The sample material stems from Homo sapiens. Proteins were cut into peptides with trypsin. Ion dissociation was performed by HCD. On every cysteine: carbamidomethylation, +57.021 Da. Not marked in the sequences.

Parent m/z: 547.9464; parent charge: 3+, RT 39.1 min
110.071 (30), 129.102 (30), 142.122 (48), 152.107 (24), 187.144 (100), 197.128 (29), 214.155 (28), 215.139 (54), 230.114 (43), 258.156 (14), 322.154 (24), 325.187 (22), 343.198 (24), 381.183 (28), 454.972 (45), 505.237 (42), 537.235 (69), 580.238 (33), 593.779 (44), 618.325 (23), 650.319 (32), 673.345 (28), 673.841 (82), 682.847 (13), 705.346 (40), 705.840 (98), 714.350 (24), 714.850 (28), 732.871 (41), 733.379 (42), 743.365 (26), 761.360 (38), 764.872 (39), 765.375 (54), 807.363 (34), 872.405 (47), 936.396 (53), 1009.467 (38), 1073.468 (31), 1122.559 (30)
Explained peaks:
* 187.14 = a2
* 705.84 = y11-NH3++
* 537.24 = y8++
* 765.38 = y12++ isotope
* 215.14 = b2
* 936.40 = y7
* 872.41 = y7-CH4SO
* 593.78 = y9++
* 230.11 = int(TQ)
* 505.24 = y8-CH4SO++
* 733.38 = y12-CH4SO++ isotope
* 732.87 = y12-CH4SO++
* 705.35 = y11-H2O++
* 764.87 = y12++
* 1009.47 = y8-CH4SO
* 807.36 = y6
* 580.24 = y4
* 650.32 = y10++
* 1073.47 = y8
* 110.07 = imm H
* 197.13 = b2-H2O
* 714.85 = y11++ isotope
* 743.37 = y6-CH4SO
* 322.15 = y2
* 714.35 = y11++
* 343.20 = b3
* 618.33 = y10-CH4SO++
* 325.19 = b3-H2O
* 258.16 = y2-CH4SO
Proposed peptides:
  LTQILHENLEEM[Oxidation]R 99%
Modifications: oxidation on M12
Formula: C69H116N20O24S
Monoisotopic mass: 1640.8192 Da
Mass error: -1.1 ppm
Organism: Homo sapiens
Order not fixed by the main ion series: N8-L9, M12-R13